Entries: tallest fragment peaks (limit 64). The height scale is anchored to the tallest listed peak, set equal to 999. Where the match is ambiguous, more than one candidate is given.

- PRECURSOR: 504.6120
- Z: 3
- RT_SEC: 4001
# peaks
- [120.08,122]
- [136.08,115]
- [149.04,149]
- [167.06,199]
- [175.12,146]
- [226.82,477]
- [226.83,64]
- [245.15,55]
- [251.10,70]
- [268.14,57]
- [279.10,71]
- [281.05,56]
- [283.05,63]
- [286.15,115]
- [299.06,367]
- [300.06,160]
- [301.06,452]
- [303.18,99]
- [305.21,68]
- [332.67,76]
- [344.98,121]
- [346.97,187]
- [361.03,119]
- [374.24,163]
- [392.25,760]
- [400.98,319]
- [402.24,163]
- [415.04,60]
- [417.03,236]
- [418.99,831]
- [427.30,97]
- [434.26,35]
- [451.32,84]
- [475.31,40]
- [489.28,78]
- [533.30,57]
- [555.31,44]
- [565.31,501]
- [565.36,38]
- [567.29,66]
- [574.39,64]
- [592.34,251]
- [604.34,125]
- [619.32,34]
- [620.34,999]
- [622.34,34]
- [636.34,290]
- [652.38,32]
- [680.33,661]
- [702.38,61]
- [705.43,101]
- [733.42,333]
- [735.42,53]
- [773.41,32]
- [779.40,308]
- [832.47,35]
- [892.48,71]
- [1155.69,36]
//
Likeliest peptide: [+304.2071]-SPMLVDYVQR
Estimated confidence: 99%
Other contenders: nothing close
Modified residues: a TMTpro tag on the N-terminus | Chemical formula: C61[13C]7H111N15[15N]2O19S | Precursor mass error: +0.2 ppm | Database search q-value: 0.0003
Annotated peaks: y1 175.12, y2 303.18, y3 402.24, y4 565.31, y5 680.33, y6 779.40, y7 892.48, b1 392.25, b3 620.34, b4 733.42, y2-NH3 286.15, a3 592.34, a4 705.43, internal-DY-CO 251.10, internal-DY 279.10, Y immonium 136.08, tag ion 305.21

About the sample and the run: The digestion used trypsin. What were the spectra measured on? Orbitrap Fusion Lumos.